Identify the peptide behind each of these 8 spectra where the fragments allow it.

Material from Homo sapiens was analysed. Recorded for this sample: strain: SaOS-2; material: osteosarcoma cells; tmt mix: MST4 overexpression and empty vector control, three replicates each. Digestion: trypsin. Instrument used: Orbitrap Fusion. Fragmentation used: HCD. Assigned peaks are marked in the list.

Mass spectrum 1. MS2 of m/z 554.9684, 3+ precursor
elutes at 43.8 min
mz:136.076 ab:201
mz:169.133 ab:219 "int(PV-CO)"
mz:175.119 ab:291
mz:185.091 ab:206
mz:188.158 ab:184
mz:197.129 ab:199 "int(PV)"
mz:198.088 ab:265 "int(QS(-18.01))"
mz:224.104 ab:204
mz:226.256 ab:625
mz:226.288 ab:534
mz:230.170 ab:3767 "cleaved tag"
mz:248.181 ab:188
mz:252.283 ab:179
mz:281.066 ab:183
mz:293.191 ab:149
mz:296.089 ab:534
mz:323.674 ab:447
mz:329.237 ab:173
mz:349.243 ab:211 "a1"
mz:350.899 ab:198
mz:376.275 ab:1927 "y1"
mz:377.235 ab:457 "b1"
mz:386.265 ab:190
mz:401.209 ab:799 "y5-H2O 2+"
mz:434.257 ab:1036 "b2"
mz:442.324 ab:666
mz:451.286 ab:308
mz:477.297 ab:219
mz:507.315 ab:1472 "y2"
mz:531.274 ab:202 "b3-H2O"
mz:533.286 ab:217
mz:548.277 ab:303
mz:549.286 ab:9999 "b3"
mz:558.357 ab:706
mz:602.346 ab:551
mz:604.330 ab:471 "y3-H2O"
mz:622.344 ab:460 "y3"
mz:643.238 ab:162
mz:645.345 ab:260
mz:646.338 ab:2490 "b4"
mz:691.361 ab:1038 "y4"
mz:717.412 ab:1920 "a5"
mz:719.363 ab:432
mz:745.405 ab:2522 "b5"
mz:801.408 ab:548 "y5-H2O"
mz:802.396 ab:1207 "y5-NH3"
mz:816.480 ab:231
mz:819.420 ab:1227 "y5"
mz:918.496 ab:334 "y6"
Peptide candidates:
- (+229.16)-FGDPVVQS(-18.01)DMK(+229.16) (prob. 70%)
- (+229.16)-FGDPVVQSD(-18.01)MK(+229.16) (prob. 20%)
The site of the modification is ambiguous.
Protein's organism: Homo sapiens; Neutral mass: 1661.883 Da

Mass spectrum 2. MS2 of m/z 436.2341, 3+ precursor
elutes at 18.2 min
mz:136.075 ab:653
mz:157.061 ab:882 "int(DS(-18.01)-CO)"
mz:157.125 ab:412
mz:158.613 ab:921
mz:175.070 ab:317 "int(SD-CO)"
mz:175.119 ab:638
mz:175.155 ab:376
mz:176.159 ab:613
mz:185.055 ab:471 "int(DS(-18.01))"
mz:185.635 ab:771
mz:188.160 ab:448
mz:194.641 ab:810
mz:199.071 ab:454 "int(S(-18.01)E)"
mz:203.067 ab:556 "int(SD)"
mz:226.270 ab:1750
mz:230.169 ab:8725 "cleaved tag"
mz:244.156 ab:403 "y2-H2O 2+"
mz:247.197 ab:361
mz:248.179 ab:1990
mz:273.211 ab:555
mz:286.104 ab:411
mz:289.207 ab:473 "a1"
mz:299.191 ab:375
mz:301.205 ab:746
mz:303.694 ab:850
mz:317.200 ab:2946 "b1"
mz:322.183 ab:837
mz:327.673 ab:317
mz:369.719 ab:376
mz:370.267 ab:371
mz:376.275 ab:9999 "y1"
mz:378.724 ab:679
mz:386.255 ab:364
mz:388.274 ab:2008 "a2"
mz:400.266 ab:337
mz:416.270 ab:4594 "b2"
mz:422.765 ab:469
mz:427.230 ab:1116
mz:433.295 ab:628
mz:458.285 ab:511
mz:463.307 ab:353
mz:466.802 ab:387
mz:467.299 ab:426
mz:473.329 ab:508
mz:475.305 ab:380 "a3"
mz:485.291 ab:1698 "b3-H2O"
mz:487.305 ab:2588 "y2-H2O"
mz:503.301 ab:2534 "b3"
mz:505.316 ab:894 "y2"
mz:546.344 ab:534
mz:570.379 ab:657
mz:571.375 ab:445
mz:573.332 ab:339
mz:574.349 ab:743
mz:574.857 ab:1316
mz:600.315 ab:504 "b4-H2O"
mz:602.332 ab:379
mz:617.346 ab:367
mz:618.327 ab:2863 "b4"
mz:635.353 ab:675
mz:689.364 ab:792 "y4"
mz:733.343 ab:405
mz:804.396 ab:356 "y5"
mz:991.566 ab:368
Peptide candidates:
- (+229.16)-SVSDDS(-18.01)EK(+229.16) (prob. 80%)
- (+229.16)-SVSDDSE(-18.01)K(+229.16) (prob. 5%)
The site of the modification is ambiguous.
Protein's organism: Homo sapiens; Neutral mass: 1305.680 Da

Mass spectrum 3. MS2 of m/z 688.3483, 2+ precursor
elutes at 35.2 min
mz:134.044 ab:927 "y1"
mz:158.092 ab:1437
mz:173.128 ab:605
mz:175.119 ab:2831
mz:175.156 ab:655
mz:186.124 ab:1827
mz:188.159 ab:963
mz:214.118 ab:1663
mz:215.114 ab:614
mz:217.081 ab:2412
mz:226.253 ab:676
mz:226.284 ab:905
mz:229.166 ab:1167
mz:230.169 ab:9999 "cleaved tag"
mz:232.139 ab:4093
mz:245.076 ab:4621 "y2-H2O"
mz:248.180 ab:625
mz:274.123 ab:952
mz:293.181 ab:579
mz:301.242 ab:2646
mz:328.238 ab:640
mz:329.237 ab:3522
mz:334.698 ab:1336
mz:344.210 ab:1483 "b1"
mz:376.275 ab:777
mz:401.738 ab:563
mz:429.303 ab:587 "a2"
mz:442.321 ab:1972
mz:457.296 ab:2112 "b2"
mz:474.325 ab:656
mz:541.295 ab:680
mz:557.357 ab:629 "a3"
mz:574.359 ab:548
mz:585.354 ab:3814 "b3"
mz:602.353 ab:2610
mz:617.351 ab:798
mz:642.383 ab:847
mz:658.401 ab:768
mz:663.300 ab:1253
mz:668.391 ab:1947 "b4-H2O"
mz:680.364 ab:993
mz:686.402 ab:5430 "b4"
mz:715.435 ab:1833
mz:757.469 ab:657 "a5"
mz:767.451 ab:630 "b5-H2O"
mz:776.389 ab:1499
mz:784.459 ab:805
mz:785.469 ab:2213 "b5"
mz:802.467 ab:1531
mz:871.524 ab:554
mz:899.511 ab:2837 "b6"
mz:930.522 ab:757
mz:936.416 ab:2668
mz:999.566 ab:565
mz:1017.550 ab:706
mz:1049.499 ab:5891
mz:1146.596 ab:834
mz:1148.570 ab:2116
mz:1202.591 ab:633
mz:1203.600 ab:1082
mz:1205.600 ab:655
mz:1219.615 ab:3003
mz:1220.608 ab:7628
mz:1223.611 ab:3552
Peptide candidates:
- (+229.16)-NLQTVNVDEN(+0.98) (prob. 95%)
Mods: a TMT 6/10/11-plex tag on the N-terminus and deamidation on N10; Intensity explained: 32%; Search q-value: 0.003; Protein's organism: Homo sapiens; Neutral mass: 1374.682 Da; Order not fixed by the main ion series: V7-E9

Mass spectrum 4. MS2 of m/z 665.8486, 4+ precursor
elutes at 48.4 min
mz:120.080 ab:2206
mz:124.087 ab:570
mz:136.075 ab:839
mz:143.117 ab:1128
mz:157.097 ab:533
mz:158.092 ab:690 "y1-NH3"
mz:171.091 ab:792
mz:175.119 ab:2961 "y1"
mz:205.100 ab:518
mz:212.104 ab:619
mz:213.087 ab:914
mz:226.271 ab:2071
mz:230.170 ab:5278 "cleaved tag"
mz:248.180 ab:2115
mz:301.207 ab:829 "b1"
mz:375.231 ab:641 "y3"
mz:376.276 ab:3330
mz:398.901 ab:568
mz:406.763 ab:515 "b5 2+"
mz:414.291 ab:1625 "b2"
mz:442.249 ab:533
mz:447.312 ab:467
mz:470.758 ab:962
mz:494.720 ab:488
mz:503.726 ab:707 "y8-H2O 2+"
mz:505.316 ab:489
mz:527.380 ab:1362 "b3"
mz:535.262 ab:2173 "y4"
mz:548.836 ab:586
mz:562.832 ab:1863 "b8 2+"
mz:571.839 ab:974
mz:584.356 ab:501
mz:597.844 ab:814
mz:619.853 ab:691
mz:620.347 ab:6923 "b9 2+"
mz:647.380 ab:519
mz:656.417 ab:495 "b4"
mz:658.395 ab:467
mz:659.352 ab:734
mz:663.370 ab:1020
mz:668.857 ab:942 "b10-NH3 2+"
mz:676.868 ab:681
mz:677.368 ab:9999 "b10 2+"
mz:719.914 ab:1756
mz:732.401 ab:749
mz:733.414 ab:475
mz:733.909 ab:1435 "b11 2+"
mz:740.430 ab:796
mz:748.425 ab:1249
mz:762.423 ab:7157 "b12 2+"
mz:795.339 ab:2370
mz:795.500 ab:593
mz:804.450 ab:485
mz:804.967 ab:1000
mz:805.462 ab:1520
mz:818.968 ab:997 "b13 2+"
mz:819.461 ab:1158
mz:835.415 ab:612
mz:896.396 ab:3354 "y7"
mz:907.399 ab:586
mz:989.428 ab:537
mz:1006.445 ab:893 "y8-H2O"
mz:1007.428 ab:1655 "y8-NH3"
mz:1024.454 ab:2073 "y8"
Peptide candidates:
- (+229.16)-ALIERPSQN(+0.98)NIGIQTMEC(+57.02)SLR (prob. 65%)
- (+229.16)-ALIERPSQNN(+0.98)IGIQTMEC(+57.02)SLR (prob. 30%)
The site of the modification is ambiguous.
Protein's organism: Homo sapiens; Neutral mass: 2659.365 Da

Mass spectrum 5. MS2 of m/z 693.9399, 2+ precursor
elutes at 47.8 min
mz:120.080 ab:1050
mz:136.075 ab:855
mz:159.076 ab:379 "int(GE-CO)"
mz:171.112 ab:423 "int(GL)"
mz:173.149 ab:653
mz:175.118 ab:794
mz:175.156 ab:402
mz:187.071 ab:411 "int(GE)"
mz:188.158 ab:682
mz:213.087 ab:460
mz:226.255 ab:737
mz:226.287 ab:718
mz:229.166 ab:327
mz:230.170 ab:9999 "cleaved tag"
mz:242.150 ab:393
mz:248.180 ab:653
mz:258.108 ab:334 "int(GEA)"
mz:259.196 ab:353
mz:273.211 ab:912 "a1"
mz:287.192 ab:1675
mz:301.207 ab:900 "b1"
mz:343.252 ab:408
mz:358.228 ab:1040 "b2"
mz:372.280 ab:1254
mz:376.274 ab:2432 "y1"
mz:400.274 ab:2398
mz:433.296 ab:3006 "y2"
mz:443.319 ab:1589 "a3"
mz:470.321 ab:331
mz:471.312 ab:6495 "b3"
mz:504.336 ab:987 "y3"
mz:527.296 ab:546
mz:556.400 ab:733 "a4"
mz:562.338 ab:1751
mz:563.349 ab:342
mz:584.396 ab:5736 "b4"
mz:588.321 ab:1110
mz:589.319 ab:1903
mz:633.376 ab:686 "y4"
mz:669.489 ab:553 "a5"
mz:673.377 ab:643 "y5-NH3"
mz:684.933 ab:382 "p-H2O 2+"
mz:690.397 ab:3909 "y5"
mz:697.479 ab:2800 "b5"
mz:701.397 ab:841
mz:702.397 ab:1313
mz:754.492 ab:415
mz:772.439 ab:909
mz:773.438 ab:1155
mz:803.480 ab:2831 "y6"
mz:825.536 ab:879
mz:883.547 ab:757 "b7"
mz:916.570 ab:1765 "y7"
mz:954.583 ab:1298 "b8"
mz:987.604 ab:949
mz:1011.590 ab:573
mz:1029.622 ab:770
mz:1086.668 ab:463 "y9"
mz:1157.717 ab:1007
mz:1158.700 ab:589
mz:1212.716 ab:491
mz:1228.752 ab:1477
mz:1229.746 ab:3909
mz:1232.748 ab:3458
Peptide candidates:
- (+229.16)-AGLLLGEAGK(+229.16) (prob. 99%)
Mods: a TMT 6/10/11-plex tag on the N-terminus and a TMT 6/10/11-plex tag on K10; Intensity explained: 57%; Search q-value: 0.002; Protein's organism: Homo sapiens; Neutral mass: 1385.865 Da; Order not fixed by the main ion series: none

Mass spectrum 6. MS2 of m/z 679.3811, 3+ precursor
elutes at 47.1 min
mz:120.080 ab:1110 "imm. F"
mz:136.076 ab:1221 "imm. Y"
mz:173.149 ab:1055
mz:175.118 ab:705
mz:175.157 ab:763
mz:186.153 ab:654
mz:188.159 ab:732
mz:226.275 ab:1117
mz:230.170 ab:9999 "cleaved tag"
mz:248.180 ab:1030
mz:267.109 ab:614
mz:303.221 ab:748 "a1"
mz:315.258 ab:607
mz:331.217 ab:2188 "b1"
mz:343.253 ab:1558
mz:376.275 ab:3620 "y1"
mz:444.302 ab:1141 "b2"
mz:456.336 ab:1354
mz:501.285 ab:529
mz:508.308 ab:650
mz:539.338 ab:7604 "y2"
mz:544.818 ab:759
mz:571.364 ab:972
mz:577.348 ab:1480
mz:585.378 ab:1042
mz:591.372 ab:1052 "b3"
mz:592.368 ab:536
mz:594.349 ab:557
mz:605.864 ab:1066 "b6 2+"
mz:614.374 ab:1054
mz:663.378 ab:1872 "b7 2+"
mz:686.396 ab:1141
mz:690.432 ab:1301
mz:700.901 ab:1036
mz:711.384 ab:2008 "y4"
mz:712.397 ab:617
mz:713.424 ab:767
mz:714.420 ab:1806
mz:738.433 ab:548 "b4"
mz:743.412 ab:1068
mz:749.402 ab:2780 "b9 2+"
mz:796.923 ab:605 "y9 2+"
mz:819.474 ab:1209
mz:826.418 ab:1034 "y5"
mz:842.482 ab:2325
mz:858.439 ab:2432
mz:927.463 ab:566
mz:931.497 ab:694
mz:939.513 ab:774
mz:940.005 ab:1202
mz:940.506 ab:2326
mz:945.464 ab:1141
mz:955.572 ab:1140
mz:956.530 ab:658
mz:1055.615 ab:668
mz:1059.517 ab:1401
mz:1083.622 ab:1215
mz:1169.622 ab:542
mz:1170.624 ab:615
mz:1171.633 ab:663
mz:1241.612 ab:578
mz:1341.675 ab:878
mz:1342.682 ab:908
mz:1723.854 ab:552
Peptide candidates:
- (+229.16)-TIFFK(+229.16)DDGN(+0.98)YK(+229.16) (prob. 99%)
Mods: a TMT 6/10/11-plex tag on the N-terminus, a TMT 6/10/11-plex tag on K5, deamidation on N9 and a TMT 6/10/11-plex tag on K11; Intensity explained: 45%; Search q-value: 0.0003; Protein's organism: Aequorea victoria; Neutral mass: 2035.121 Da; Order not fixed by the main ion series: K5-D6, G8-N9

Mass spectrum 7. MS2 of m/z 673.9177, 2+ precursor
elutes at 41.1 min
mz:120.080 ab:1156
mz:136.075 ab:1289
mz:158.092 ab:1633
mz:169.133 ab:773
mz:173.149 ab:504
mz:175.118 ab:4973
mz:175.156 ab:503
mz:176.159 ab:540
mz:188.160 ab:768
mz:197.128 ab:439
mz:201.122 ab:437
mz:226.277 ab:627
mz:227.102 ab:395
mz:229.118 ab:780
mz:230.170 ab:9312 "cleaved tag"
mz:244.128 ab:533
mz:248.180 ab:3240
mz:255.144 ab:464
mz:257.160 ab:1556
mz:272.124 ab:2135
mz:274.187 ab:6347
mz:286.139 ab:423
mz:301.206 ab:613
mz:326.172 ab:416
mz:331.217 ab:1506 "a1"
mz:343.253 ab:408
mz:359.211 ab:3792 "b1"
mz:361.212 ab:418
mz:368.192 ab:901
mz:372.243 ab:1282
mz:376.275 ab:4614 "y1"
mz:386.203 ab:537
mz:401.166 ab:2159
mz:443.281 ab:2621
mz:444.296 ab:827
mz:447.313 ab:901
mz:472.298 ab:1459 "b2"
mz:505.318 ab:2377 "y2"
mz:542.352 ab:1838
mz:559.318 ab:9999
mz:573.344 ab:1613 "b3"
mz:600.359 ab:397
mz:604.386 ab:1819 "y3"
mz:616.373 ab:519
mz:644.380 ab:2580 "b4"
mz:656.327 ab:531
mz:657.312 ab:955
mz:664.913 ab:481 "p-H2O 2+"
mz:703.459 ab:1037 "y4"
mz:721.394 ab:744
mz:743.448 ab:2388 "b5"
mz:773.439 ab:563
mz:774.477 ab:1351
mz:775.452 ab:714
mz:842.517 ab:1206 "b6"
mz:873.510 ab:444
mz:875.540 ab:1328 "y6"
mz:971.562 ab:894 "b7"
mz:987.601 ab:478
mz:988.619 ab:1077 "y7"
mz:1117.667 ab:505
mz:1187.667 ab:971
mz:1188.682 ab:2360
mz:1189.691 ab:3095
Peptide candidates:
- (+229.16)-ELTAVVQ(+0.98)K(+229.16) (prob. 99%)
Mods: a TMT 6/10/11-plex tag on the N-terminus, deamidation on Q7 and a TMT 6/10/11-plex tag on K8; Intensity explained: 36%; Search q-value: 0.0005; Protein's organism: Homo sapiens; Neutral mass: 1345.821 Da; Order not fixed by the main ion series: none

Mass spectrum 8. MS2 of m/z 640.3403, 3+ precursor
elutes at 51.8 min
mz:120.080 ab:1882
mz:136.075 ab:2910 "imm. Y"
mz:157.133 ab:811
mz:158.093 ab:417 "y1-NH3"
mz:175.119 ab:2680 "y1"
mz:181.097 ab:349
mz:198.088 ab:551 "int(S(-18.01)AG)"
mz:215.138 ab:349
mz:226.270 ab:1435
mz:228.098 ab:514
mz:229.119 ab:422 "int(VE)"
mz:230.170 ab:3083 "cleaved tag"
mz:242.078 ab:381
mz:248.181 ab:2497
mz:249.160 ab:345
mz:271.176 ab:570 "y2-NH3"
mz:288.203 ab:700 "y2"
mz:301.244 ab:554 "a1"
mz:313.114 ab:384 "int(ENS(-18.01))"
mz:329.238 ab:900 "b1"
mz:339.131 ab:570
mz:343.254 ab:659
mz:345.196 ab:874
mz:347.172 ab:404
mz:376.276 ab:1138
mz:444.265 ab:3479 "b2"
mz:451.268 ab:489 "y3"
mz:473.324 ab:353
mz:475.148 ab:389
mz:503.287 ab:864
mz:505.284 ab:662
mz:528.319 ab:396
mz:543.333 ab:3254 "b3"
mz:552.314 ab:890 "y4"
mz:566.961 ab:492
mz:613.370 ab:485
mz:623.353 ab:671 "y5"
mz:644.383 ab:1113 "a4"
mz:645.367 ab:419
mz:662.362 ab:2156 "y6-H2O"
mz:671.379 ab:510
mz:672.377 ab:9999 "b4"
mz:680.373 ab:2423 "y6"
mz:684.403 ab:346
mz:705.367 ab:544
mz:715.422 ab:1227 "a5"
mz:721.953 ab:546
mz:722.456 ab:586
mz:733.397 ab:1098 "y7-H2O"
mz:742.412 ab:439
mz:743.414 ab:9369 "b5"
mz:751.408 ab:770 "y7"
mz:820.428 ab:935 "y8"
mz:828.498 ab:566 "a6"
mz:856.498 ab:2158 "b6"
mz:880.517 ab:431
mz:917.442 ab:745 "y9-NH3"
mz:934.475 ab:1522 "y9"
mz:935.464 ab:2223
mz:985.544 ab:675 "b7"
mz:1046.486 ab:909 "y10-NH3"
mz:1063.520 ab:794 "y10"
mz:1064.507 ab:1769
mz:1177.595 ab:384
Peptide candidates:
- (+229.16)-VDVEALENS(-18.01)AGATYIR (prob. 90%)
Mods: a TMT 6/10/11-plex tag on the N-terminus and dehydration on S9; Intensity explained: 71%; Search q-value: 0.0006; Protein's organism: Homo sapiens; Neutral mass: 1917.999 Da; Order not fixed by the main ion series: none